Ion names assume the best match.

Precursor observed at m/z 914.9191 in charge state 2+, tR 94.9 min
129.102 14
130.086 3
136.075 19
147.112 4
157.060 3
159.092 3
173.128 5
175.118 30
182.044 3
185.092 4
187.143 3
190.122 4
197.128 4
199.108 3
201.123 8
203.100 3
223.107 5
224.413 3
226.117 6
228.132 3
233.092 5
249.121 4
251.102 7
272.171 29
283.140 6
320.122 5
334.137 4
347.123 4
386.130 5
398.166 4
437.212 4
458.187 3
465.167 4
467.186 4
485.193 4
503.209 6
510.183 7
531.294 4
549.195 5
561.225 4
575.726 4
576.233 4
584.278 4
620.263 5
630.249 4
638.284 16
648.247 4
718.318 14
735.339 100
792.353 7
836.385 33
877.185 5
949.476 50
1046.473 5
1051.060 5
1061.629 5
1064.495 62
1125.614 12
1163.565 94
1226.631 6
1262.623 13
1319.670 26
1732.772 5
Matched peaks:
175.118 y1 +R
437.212 y3 +FD
638.284 y5 +SN
735.339 y6 +P
836.385 y7 +T
949.476 y8 +L
1064.495 y9 +D
1163.565 y10 +V
1262.623 y11 +V
251.102 b2 +YS
510.183 b5 +SGD
718.318 y6-NH3
1046.473 y9-H2O
233.092 b2-H2O
320.122 b3-H2O
549.195 b6-H2O
223.107 a2
185.092 int PS
199.108 int TP
561.225 int PSNFD
136.075 Imm-Y
Plausible peptides: {"YSSGDGVVDLTPSNFDR": "near certain"}
Monoisotopic mass: 1827.8275 Da
Intensity explained: 66%
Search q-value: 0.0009
Protein match: PDIA6 (MEDL_3784, A0A8S3Q0E7)
Position in protein: 58-74
Protein's organism: Mytilus edulis
Termini: one end was not made by the enzyme

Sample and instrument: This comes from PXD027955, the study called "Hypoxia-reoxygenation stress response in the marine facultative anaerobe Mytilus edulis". This sample is of Mytilus edulis origin. Digestive gland mitochondria; Pro-Q Diamond phosphoprotein enrichment; short SDS-PAGE, in-gel reduction, alkylation, trypsin digestion, StageTip cleanup; nano-LC reversed phase ESI-MS/MS on Q Exactive Plus, label-free. The sample: material: digestive gland mitochondria; extract: phosphoprotein enrichment; treatment: hypoxia-reoxygenation (10 min anoxia, 15 min reoxygenation). Protein digestion was performed with trypsin.